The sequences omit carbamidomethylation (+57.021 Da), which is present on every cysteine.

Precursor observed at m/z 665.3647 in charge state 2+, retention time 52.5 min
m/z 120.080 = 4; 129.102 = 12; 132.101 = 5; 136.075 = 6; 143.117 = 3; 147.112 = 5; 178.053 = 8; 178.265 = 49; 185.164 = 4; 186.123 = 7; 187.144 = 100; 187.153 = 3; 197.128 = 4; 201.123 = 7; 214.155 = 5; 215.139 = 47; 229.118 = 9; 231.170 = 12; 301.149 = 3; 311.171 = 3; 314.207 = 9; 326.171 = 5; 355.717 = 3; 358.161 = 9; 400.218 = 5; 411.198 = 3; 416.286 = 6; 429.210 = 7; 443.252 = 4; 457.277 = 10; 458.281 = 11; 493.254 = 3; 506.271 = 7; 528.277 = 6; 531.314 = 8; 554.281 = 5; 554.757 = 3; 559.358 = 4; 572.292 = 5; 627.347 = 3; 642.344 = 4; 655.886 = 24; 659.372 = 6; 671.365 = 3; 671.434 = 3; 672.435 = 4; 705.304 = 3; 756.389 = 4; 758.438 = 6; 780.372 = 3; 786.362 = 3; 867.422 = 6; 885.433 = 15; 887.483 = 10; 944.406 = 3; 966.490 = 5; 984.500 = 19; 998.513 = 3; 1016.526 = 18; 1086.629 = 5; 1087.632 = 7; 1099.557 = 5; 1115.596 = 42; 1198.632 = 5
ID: TIVEEVQDGKVI
Chance of being right: 99%
PTMs: none; Molecular formula: C58H100N14O21; Theoretical neutral mass: 1328.7187 Da; Error: -2.9 ppm; Cleavages seen: 9 of 11; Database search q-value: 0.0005; Precursor neutral mass: 1328.715 Da; Termini: one end was not made by the enzyme; Order not fixed by the main ion series: T1-I2, G9-K10
Fragment matches: 132.101 y1, 186.123 GK internal, 187.144 a2, 197.128 b2-H2O, 201.123 VE-CO internal, 215.139 b2, 229.118 VE internal, 231.170 y2, 301.149 DGK internal, 314.207 b3, 358.161 VEE internal, 400.218 DGKV internal, 416.286 y4, 429.210 QDGK internal, 443.252 b4, 531.314 y5, 554.281 b5-H2O, 572.292 b5, 642.344 y6-NH3, 659.372 y6, 671.365 b6, 758.438 y7, 887.483 y8, 998.513 y9-H2O, 1016.526 y9, 1099.557 b10, 1115.596 y10, 1198.632 b11

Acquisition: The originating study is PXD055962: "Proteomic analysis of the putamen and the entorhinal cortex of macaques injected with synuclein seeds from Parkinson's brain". Recorded for this sample: organism: Papio (baboon). Digestion: trypsin. Tandem mass spectra were obtained on Orbitrap Fusion Lumos by means of HCD fragmentation.